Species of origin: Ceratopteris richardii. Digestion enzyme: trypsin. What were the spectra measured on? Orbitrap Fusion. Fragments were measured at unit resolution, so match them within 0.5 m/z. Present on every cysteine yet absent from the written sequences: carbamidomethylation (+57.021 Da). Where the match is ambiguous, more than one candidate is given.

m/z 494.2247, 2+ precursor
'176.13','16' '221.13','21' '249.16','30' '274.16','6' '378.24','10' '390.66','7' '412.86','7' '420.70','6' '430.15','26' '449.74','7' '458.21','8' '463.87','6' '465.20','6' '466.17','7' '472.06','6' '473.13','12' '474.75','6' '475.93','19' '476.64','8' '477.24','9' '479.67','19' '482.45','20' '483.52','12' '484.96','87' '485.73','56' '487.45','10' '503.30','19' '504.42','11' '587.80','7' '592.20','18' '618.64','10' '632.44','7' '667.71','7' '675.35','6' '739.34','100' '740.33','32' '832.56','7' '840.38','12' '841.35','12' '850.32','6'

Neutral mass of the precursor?
Mass (neutral) 986.435 Da, computed as (m/z − 1.00728) × 2.

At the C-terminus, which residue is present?
That is lysine (K).

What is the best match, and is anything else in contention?
#1 FTFSDNEK - very high

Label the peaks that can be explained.
221.13 (a2), 249.16 (b2), 378.24 (b3-H2O), 420.70 (y7^2), 465.20 (b4-H2O), 466.17 (b4-NH3), 484.96 (prec-H2O^2), 592.20 (y5), 739.34 (y6), 740.33 (y6+i), 840.38 (y7), 841.35 (b7)

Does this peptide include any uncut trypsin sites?
Count: 0.

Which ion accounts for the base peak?
The signal at m/z 739.34 is annotated y6: the last 6 residues (FSDNEK), charge 1+.

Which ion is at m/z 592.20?
The peak at m/z 592.20 is y5: the last 5 residues (SDNEK), charge 1+.

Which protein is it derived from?
NADH-cytochrome b5 reductase (KP509_30G022700, A0A8T2R0T0), residues 106 to 113.